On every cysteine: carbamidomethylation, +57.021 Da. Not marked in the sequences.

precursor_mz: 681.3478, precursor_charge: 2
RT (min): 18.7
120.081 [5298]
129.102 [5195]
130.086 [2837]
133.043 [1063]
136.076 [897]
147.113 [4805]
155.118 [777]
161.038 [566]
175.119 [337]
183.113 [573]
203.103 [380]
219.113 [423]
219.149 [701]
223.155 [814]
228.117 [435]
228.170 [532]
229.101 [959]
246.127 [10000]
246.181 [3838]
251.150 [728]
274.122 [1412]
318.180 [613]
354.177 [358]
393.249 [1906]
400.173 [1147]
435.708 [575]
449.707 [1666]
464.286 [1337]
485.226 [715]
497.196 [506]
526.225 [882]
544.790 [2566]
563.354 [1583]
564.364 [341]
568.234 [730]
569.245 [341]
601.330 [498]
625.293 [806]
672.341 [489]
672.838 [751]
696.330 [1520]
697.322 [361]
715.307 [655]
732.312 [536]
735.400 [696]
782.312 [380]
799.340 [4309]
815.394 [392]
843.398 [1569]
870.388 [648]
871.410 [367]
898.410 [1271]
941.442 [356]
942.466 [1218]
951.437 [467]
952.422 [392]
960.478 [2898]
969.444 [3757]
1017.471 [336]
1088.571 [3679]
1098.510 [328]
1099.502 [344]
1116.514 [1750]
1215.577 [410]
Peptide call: CLKD[Dehydrated]GAGDVAFVK
ID confidence: 80%
Also possible: none of these (confidence 20%)
Precursor neutral mass: 1360.681 Da
Marked peaks: y1 147.113, y2 246.181, y3 393.249, y4 464.286, y5 563.354, y7 735.400, y10 960.478, y11 1088.571, y11^2 544.790, y12^2 601.330, b2 274.122, b8 799.340, b8^2 400.173, b9 898.410, b9^2 449.707, b10 969.444, b10^2 485.226, b11 1116.514, b12 1215.577, y1-18 129.102, y1-17 130.086, y2-18 228.170, y10-18 942.466, b8-17 782.312, b10-18 951.437, b10-17 952.422, b11-18 1098.510, a1 133.043, a2 246.127, precursor-18^2 672.341, precursor-17^2 672.838, int(AF) 219.113, int(VAF) 318.180, int(KD[Dehydrated]GA) 354.177, imm F 120.081

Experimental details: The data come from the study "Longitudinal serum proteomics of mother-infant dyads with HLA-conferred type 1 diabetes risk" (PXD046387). Sample species: Homo sapiens. Serum diluted in 8 M urea, reduced (DTT), alkylated (IAA), trypsin digested, SepPak desalted; 500 ng on EASY-nLC 1200 with 40 cm C18 column, Q Exactive HF, data-dependent top-15 HCD. Experimental condition: material: serum; clinical group: HLA-conferred type 1 diabetes risk; time: time of delivery. The protease used was trypsin. Setup: Q Exactive HF, HCD.